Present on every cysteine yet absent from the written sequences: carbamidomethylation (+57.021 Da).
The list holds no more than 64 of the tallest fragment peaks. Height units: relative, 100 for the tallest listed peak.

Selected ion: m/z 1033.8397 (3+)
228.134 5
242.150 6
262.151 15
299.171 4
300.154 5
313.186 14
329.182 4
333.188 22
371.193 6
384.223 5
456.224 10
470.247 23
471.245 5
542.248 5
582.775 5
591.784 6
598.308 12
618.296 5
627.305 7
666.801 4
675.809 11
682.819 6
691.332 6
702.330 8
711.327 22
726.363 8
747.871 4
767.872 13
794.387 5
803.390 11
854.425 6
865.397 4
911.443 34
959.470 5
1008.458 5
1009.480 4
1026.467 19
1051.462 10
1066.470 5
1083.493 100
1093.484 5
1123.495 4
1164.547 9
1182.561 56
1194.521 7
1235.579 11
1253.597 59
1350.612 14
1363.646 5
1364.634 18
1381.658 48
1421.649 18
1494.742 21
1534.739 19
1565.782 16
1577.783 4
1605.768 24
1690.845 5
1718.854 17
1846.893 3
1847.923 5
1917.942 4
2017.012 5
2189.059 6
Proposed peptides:
- GVATGCRYGELADALAIQAVGDGQQQHASR - 99%
Mods: only the fixed ones; Theoretical neutral mass: 3098.4952 Da; Bond coverage: 23 of 29; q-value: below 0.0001; Species: Leishmania tarentolae; Order taken from the database: G1-A3, G5-R7, G9-E10, S29-R30
Annotation: {"1083.493": "y10", "1253.597": "y12", "1182.561": "y11", "1381.658": "y13", "911.443": "y8", "1605.768": "b16", "470.247": "y4", "333.188": "y3", "711.327": "b14++", "1494.742": "y14", "1026.467": "y9", "1534.739": "b15", "1421.649": "b14", "1364.634": "y13-NH3", "1718.854": "b17", "1565.782": "y15", "262.151": "y2", "1350.612": "b13", "313.186": "internal AIQ", "767.872": "b15++", "598.308": "y5", "675.809": "b13++", "803.390": "b16++", "1235.579": "b12", "1051.462": "b10", "456.224": "y8++", "1164.547": "b11", "726.363": "y6", "702.330": "b7", "627.305": "y12++", "371.193": "internal GELA", "854.425": "y7", "2189.059": "b22", "242.150": "internal IQ", "691.332": "y13++", "591.784": "y11++", "682.819": "y13-NH3++", "2017.012": "b20", "300.154": "internal GEL", "1066.470": "y10-NH3", "384.223": "internal AIQA", "1363.646": "y13-H2O", "618.296": "b12++", "794.387": "b16-H2O++", "228.134": "b3", "1008.458": "y9-H2O", "582.775": "b11++", "959.470": "b19++", "542.248": "y10++", "329.182": "b4", "299.171": "internal QAV", "865.397": "b8", "1917.942": "b19", "747.871": "y14++", "666.801": "b13-H2O++", "1577.783": "a16", "1846.893": "b18"}

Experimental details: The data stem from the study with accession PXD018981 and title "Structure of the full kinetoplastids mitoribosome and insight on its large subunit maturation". The study covers Leishmania tarentolae and Trypanosoma cruzi cruzi. Proteins were digested with trypsin. The instrument in this experiment was Q Exactive; ions were fragmented by HCD.